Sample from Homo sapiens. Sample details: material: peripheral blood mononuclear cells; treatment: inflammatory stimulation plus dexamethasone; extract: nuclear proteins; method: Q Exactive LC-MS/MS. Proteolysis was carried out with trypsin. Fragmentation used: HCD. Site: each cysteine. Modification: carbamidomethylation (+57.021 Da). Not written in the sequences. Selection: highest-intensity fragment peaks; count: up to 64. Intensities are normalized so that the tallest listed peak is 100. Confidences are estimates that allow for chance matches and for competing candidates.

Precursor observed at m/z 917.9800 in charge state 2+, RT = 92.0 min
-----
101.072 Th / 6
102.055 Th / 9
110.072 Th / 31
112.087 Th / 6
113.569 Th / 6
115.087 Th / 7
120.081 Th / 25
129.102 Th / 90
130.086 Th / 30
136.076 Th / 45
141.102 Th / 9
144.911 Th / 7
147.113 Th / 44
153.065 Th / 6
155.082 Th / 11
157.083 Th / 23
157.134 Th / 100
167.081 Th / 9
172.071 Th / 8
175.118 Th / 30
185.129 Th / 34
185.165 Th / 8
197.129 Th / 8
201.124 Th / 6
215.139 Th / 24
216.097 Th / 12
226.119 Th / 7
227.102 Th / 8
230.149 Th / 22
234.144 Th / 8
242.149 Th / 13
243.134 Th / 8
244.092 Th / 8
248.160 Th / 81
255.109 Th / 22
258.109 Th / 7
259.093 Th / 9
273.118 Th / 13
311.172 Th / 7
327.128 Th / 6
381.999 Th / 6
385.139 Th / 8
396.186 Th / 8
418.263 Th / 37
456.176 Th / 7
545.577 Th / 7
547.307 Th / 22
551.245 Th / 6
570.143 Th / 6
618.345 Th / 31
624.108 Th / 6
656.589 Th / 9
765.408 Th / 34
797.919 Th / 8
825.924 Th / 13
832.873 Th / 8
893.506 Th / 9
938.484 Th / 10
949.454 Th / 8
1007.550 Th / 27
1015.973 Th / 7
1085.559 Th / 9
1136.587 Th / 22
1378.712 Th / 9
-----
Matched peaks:
157.134  a2
129.102  y1-18
248.160  y2
147.113  y1
418.263  y4
185.129  b2
765.408  y7
618.345  y6
130.086  y1-17
1007.550  y9
120.081  immonium F
215.139  int(IT)
547.307  y5
255.109  int(GNT-18)
1136.587  y10
230.149  y2-18
242.149  b3
825.924  y15^2
273.118  int(GNT)
216.097  int(NT)
1378.712  y12
893.506  y8
102.055  immonium E
172.071  int(GN)
197.129  int(IT-18)
243.134  int(EL)
244.092  int(EN)
258.109  int(AEG)
Best hit: AIGNTELENKFAEGITK
Conf.: very strong
PTMs: none; Monoisotopic mass: 1833.9472 Da; Explained intensity: 67%; Species: Homo sapiens; Observed mass: 1833.945 Da; Order not fixed by the main ion series: A1-I2, N4-T5, E6-L7, G14-I15